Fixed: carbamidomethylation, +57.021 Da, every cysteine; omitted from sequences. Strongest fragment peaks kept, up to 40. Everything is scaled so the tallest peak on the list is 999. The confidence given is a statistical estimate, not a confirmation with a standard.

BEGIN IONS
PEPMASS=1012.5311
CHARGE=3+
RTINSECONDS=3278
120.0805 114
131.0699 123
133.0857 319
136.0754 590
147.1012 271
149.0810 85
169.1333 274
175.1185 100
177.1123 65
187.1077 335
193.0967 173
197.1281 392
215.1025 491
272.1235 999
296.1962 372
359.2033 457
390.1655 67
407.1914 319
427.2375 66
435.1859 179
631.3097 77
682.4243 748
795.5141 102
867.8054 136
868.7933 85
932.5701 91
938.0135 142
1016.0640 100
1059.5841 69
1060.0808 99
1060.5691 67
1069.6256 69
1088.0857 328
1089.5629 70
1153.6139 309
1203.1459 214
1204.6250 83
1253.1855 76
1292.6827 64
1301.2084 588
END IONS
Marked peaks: y1 at 175.1185; y3 at 359.2033; y6 at 682.4243; y7 at 795.5141; y8 at 932.5701; y9 at 1069.6256; y17++ at 938.0135; y19++ at 1016.0640; y20++ at 1059.5841; y21++ at 1088.0857; y22++ at 1153.6139; y23++ at 1203.1459; y25++ at 1301.2084; b2 at 215.1025; b3 at 272.1235; b4 at 435.1859; b6 at 631.3097; y25-NH3++ at 1292.6827; a2 at 187.1077; a4 at 407.1914; int PV-CO at 169.1333; int PV at 197.1281; int PVV at 296.1962; int PVVM at 427.2375; immonium Y at 136.0754; y20++ isotope at 1060.0808
Proposed peptides:
- DVGYPVVMGSGVAAASTYLQHHIPLIPSR, probability 99%
PTMs: none
Monoisotopic mass: 3034.5699 Da
Precursor mass error: +0.5 ppm
Explained intensity: 81%
Residues whose order the peaks leave open: D1-V2, P5-V6, G11-V12, A13-Q20, P24-I26, P27-S28

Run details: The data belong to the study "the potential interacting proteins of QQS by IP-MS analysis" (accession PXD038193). Origin (species): Arabidopsis thaliana. Experimental condition: material: anthers; time: flower stage 12-15; genotype: QQS overexpression (35S:QQS-Flag); extract: anti-FLAG immunoprecipitation. Protease: trypsin. Acquisition details: instrument LTQ, fragmentation HCD.